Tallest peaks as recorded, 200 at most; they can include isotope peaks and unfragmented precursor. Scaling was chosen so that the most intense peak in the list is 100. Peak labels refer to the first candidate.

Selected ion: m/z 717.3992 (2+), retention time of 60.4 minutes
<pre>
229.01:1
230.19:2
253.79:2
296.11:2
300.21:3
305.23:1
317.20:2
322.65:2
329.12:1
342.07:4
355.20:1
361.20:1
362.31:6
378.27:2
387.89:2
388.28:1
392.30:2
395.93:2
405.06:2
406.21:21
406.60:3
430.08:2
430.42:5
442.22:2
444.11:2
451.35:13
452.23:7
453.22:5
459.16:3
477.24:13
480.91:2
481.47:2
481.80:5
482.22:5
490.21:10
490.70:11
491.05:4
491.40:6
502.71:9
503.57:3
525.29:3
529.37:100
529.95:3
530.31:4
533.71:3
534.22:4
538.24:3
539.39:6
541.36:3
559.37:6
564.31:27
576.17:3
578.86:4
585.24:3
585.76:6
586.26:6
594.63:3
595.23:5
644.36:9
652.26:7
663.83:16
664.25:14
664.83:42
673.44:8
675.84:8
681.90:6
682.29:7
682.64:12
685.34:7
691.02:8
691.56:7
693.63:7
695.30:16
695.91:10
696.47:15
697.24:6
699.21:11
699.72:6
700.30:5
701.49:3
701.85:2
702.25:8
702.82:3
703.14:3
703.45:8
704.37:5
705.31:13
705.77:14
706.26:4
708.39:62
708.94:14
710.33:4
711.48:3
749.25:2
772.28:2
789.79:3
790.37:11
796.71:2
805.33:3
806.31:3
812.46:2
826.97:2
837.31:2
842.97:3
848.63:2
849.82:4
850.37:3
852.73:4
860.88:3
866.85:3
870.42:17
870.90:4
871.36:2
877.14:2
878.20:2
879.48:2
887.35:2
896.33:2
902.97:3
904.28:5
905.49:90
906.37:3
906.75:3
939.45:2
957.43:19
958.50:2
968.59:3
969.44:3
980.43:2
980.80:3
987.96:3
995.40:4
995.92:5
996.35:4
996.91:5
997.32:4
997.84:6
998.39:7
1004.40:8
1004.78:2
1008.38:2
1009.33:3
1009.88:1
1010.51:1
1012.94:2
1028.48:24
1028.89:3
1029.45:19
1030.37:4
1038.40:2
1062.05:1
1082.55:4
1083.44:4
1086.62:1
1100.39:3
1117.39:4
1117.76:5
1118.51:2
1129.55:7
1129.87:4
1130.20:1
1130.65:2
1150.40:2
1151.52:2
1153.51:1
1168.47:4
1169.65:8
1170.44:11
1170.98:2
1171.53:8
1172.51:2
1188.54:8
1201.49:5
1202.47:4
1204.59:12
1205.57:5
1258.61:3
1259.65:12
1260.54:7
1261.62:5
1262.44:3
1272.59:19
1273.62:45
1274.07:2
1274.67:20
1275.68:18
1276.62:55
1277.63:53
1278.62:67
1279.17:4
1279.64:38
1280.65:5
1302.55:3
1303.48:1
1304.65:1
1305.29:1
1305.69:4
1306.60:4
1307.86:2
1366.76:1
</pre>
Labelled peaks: 317.20 (y3), 529.37 (y5), 644.36 (y6), 870.42 (y8), 957.43 (y9), 1028.48 (y10), 406.21 (b1), 477.24 (b2), 564.31 (b3), 790.37 (b5), 905.49 (b6), 1004.40 (b7), 1188.54 (b9), 1259.65 (b10), 939.45 (y9-H2O), 708.39 (p-H2O^2), 906.37 (b6 isotope), 958.50 (y9 isotope), 1260.54 (b10 isotope)
Proposed peptides:
#1 (+304.21)-TASPEDVLAAR - 99%
Modifications: a TMTpro tag on the N-terminus
Formula: C55[13C]7H105N15[15N]2O21
Calculated monoisotopic mass: 1432.7846 Da
Explained intensity: 28%
Source protein: SalK (KY5_7115c, A0A291QKZ4)
Species: Streptomyces formicae
Neutral mass: 1432.784 Da
Residues whose order the peaks leave open: P4-E5

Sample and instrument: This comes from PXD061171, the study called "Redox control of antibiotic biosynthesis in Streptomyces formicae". Species of origin: Streptomyces formicae. Recorded for this sample: material: whole-cell biomass; medium: SFM agar; time: 5 days growth. Digest: trypsin. Fragmentation was carried out by CID, with Orbitrap Eclipse as the instrument. Fragment masses are of low resolution, good to about 0.5 m/z.